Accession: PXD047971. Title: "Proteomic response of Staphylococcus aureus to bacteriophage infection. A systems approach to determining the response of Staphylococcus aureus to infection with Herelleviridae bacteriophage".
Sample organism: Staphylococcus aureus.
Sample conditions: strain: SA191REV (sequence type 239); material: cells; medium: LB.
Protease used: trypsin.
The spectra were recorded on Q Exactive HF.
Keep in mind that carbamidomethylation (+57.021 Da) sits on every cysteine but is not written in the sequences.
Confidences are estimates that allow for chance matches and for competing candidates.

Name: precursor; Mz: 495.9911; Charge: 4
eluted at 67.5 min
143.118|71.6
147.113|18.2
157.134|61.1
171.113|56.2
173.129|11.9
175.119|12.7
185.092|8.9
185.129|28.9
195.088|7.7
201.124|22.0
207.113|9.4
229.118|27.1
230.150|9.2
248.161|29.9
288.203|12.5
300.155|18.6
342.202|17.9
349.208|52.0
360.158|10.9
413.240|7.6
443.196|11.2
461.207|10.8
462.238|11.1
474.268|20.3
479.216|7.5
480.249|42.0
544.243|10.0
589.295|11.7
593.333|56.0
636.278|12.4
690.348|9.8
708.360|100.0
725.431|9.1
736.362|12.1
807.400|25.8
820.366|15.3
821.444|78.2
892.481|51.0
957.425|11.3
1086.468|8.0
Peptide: YADGSDNPEGHISAILGHK
Estimated probability: 60%
Other possibilities: none close
Neutral mass: 1979.935 Da
Ions assigned:
- 147.113: y1
- 725.431: y7
- 807.400: y16-H2O^2+
- 207.113: a2
Probably co-isolated: VAIDIMTTK (2+, m/z 496.28): b2 171.113, y2 248.161, y3 349.208, y4 480.249, y5 593.333, y6 708.360, y7 821.444, y8 892.481